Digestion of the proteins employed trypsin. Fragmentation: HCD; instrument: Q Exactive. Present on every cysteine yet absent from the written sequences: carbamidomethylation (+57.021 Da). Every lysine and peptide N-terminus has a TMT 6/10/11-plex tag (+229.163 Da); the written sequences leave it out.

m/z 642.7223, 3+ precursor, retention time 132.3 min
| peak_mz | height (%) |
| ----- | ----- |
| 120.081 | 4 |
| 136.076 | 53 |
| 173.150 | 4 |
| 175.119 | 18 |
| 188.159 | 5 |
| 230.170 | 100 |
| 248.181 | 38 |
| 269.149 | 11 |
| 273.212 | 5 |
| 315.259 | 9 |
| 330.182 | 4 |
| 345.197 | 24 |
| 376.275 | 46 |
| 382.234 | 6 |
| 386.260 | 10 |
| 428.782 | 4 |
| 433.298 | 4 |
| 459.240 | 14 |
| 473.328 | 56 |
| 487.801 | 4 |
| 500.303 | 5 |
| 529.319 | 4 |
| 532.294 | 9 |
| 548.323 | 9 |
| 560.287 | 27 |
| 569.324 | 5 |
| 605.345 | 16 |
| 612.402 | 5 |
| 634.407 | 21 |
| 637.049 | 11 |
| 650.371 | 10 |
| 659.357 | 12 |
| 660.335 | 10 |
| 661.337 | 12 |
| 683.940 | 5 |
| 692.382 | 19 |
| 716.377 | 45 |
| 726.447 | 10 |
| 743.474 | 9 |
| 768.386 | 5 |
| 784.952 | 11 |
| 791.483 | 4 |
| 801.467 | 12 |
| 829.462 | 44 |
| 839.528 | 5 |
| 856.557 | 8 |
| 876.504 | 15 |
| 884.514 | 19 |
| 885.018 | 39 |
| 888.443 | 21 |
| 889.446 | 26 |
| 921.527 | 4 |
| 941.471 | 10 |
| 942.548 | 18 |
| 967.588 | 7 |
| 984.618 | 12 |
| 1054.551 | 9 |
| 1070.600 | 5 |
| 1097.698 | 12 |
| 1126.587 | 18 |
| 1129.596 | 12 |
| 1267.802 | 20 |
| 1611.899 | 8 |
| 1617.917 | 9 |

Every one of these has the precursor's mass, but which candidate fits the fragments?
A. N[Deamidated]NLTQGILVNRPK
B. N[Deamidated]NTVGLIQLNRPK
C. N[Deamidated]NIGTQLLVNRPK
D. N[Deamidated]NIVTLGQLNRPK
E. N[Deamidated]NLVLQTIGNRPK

It's B: N[Deamidated]NTVGLIQLNRPK. Counting the matched b and y ions gives 6 for A, 19 for B, 6 for C, 11 for D and 6 for E.

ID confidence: 0.99
Marked peaks: y1 at 376.275, y2 at 473.328, y4 at 743.474, y5 at 856.557, y5(2+) at 428.782, y6 at 984.618, y7 at 1097.698, y9 at 1267.802, y9(2+) at 634.407, y10(2+) at 683.940, y12(2+) at 791.483, b1 at 345.197, b2 at 459.240, b3 at 560.287, b4 at 659.357, b5 at 716.377, b6 at 829.462, b7 at 942.548, b8 at 1070.600, y3-NH3 at 612.402, y4-NH3 at 726.447, y5-NH3 at 839.528, y6-NH3 at 967.588, a3 at 532.294, a6 at 801.467, precursor-NH3(3+) at 637.049, cleaved tag at 230.170